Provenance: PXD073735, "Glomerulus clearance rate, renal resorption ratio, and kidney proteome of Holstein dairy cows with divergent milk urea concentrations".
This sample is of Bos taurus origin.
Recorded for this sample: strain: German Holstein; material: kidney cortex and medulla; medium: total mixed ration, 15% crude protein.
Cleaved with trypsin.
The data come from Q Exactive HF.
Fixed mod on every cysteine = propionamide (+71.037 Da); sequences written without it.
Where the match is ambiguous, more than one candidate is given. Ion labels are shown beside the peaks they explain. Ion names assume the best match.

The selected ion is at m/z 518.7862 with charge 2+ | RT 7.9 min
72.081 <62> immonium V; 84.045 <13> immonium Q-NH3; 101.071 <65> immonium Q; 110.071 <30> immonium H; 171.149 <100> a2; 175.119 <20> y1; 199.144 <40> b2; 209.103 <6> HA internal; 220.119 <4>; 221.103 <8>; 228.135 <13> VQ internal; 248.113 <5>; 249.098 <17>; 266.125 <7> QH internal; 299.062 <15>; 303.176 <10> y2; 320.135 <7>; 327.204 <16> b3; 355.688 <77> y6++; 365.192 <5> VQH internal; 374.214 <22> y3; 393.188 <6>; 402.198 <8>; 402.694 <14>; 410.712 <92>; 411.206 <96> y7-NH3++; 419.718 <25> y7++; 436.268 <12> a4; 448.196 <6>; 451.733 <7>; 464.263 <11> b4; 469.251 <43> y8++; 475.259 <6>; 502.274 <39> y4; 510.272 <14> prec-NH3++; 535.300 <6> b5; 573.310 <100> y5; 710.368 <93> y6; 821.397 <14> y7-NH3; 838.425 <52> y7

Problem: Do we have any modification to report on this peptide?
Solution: No reportable modification.

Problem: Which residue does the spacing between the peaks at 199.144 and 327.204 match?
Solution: The difference is 128.060, which corresponds to glutamine (Q), residue mass 128.059.

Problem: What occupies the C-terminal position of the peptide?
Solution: R = arginine.

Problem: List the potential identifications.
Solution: VVQHAQAQR (confident)

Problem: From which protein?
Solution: Proline dehydrogenase (PRODH2, F1MZH9), residues 224 to 232.

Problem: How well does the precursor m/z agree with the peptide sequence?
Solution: Against the calculated m/z of 518.7860, the error is +0.5 ppm.

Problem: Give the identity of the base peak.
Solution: Peak m/z 171.149 -> a2: the first 2 residues (VV), charge 1+, minus CO.

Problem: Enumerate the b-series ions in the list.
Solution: b2, b3, b4 and b5.